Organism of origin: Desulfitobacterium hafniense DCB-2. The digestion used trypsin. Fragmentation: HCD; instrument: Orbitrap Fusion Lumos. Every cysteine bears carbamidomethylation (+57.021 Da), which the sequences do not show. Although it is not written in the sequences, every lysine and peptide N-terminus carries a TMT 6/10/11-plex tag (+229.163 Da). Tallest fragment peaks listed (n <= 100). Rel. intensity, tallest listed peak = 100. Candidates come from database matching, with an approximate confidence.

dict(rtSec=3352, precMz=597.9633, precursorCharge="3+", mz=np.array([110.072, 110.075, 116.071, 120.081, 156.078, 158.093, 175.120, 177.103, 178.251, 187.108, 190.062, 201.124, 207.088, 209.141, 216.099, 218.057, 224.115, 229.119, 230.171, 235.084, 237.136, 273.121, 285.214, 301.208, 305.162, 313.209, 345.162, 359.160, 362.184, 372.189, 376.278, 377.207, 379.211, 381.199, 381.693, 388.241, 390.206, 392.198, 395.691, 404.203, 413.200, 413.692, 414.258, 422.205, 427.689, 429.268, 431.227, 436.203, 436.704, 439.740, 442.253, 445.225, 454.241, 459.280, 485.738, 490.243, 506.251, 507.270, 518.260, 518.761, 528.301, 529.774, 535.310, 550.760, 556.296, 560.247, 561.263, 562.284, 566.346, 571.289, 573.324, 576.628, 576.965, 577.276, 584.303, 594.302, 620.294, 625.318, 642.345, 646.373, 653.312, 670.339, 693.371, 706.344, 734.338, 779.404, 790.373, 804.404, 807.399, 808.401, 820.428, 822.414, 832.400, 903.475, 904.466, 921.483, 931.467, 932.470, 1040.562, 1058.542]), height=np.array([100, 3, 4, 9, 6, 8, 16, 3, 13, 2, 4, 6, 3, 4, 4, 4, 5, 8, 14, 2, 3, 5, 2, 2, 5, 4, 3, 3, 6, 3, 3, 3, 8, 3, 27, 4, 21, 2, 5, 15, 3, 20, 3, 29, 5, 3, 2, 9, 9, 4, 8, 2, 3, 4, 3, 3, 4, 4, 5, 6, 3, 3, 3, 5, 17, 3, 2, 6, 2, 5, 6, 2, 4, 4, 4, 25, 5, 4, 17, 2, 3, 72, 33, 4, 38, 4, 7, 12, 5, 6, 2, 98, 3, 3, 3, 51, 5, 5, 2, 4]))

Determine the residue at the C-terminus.
That is arginine (R).

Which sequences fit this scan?
M[Oxidation]ENNHVQ[Deamidated]VSQGFR 99%

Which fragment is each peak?
110.072 is immonium H, 120.081 is immonium F, 158.093 is y1-NH3, 175.120 is y1, 187.108 is int VS, 201.124 is int VQ[Deamidated]-CO, 209.141 is int HV-CO, 216.099 is int SQ, 229.119 is int VQ[Deamidated], 230.171 is cleaved tag, 237.136 is int HV, 273.121 is int SQG, 305.162 is y2-NH3, 362.184 is y3-NH3, 372.189 is int VSQG, 377.207 is b1, 379.211 is y3, 427.689 is b5-NH3++, 436.203 is b5++, 436.704 is b5++ iso1, 442.253 is b2-CH4SO, 485.738 is b6++, 490.243 is y4-NH3, 506.251 is b2, 507.270 is y4, 529.774 is y9++, 556.296 is b3-CH4SO, 576.628 is precursor-CH4SO+++, 576.965 is precursor-CH4SO+++ iso1, 577.276 is y5-NH3, 594.302 is y5, 620.294 is b3, 670.339 is b4-CH4SO, 693.371 is y6, 706.344 is a4, 734.338 is b4, 804.404 is y7-H2O, 807.399 is b5-CH4SO, 822.414 is y7, 903.475 is y8-H2O, 921.483 is y8, 1058.542 is y9

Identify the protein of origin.
Swt1-like HEPN domain-containing protein (Dhaf_0639, B8FV58), residues 1 to 13.

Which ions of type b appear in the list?
b1, b2, b3, b4, b5 and b6.

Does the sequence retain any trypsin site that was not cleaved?
No site was missed.